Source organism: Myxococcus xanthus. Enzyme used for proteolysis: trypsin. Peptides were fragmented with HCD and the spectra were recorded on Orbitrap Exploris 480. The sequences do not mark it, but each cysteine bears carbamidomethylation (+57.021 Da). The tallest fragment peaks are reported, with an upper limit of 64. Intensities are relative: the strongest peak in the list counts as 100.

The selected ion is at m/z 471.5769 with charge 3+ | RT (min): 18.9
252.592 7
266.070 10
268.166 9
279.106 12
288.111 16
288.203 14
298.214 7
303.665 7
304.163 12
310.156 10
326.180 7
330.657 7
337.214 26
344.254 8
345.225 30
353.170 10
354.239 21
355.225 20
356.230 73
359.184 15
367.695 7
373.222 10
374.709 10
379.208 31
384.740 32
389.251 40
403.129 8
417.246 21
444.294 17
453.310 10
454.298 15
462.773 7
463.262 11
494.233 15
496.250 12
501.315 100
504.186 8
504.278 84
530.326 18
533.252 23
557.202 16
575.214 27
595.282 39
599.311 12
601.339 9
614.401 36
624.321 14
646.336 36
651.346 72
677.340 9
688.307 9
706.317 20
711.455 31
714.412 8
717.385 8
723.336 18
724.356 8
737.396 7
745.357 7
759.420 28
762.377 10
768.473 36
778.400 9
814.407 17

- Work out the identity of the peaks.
  y2+ +LR = 288.203 | y3+ +T = 389.251 | y4+ +D = 504.278 | y5+ +F = 651.346 | y5++ = 326.180 | y6+ +Y = 814.407 | y8+++ +DQ = 353.170 | b3+ +LKN = 356.230 | b5+ +DQ = 599.311 | b6+ +Y = 762.377 | b6-NH3+ = 745.357

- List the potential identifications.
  {"LKNDQYFDTLR": "confident"}
Probable co-eluting peptide: SSGPLGVGLR (2+, m/z 471.77): y3+ = 345.225 | y4+ = 444.294 | y5+ = 501.315 | y6+ = 614.401 | y7+ = 711.455 | y8+ = 768.473